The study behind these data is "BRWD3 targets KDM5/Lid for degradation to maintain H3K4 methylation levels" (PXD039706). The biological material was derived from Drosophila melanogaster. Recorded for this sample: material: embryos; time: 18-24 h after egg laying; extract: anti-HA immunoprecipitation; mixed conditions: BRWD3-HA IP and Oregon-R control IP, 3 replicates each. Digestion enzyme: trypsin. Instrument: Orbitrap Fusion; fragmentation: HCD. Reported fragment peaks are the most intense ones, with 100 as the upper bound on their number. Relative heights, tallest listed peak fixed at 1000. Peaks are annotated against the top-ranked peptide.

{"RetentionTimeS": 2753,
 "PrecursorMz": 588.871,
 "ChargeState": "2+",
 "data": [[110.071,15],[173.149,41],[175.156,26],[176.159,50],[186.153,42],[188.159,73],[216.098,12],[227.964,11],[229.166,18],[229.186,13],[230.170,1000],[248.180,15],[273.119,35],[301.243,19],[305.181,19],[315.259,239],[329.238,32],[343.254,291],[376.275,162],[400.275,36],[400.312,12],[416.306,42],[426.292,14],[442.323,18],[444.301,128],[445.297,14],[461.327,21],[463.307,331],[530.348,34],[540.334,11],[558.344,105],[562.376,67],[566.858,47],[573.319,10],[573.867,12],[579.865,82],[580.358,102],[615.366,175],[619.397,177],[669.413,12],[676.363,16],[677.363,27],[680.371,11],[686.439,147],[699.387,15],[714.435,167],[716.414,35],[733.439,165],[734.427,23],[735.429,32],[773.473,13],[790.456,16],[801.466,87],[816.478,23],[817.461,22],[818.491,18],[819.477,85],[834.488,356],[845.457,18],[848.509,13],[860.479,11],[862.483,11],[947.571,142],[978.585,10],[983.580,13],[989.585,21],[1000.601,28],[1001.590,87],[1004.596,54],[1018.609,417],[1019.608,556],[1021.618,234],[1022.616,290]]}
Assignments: [(376.275, "y1"), (463.307, "y2"), (562.376, "y3"), (619.397, "y4"), (733.439, "y5"), (834.488, "y6"), (343.254, "b1"), (444.301, "b2"), (558.344, "b3"), (615.366, "b4"), (714.435, "b5"), (801.466, "b6"), (445.297, "y2-H2O"), (716.414, "y5-NH3"), (816.478, "y6-H2O"), (817.461, "y6-NH3"), (426.292, "b2-H2O"), (540.334, "b3-H2O"), (315.259, "a1"), (416.306, "a2"), (530.348, "a3"), (686.439, "a5"), (773.473, "a6"), (579.865, "precursor-H2O++"), (580.358, "precursor-NH3++"), (216.098, "internal TN"), (273.119, "internal TNG"), (230.170, "tag ion")]
Sequences that fit:
- (+229.16)-LTNGVSK(+229.16) | 99%
Elemental formula: C46[13C]8H95N11[15N]2O15 | Calculated mass: 1175.7280 Da | Explained intensity: 60% | Bonds covered: 6 of 6 | From protein: Probable elongation factor 1-delta (eEF1delta, Q9VL18) | Protein positions: 108-114 | Taxon: Drosophila melanogaster | Neutral mass: 1175.727 Da